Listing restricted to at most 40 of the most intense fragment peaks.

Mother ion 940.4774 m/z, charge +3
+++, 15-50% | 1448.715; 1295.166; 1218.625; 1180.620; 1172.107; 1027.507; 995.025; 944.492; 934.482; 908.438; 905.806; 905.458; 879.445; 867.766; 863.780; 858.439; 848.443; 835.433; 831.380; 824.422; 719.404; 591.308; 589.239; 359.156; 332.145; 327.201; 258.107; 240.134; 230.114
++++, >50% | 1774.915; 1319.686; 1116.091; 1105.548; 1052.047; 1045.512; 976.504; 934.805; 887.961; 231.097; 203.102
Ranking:
1) TETQEKNTLPTKETIEQEKRSEIS (99%)
PTMs: none
Formula: C117H199N33O47
Calculated mass: 2818.4196 Da
Species: Homo sapiens
Order taken from the database: T1-E2, T8-L9, P10-K12, R20-S24
Marked peaks:
a2 203.102
int(TQ) 230.114
b2 231.097
int(QE) 258.107
int(PTK) 327.201
b3 332.145
int(ETQ) 359.156
b5 589.239
y5 591.308
y6 719.404
b7 831.380
y7 848.443
y22 3+ 863.780
y15-NH3 2+ 879.445
y15 2+ 887.961
p-H2O 3+ 934.482
p-NH3 3+ 934.805
y8 976.504
y17 2+ 995.025
b9-H2O 1027.507
b9 1045.512
y18 2+ 1052.047
y9 1105.548
y19 2+ 1116.091
y20-NH3 2+ 1172.107
y20 2+ 1180.620
y10 1218.625
y22 2+ 1295.166
y11 1319.686
y12 1448.715
y15 1774.915

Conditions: Derived from Homo sapiens. The sample: clinical group: rheumatoid arthritis; material: CD14+ monocytes; method: LC-MS/MS Q Exactive. The data were collected using HCD fragmentation.